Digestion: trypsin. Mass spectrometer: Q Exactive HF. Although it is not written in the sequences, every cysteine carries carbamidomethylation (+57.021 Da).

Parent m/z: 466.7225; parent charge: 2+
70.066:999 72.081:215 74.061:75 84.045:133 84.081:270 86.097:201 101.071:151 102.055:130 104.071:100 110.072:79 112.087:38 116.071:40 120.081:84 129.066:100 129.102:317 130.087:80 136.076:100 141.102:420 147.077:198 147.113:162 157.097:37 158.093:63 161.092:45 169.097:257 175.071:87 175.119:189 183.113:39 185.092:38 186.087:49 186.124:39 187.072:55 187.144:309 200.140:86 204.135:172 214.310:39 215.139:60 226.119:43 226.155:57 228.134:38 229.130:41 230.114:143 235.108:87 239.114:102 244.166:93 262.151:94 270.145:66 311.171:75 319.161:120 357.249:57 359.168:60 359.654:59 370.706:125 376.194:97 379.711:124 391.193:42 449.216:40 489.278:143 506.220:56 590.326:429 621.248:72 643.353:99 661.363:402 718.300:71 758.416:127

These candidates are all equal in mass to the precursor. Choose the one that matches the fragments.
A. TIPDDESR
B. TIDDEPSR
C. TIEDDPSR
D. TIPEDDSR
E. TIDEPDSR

A, sequence TIPDDESR.

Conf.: very likely
Assigned peaks: 70.066 is imm(P) | 187.144 is a2 | 86.097 is imm(L/I) | 175.119 is y1 | 84.045 is imm(E-H2O) | 102.055 is imm(E) | 262.151 is y2 | 74.061 is a1 | 621.248 is y5 | 718.300 is y6 | 158.093 is y1-NH3 | 215.139 is b2 | 359.654 is y6^2 | 506.220 is y4 | 391.193 is y3 | 112.087 is imm(R-NH3)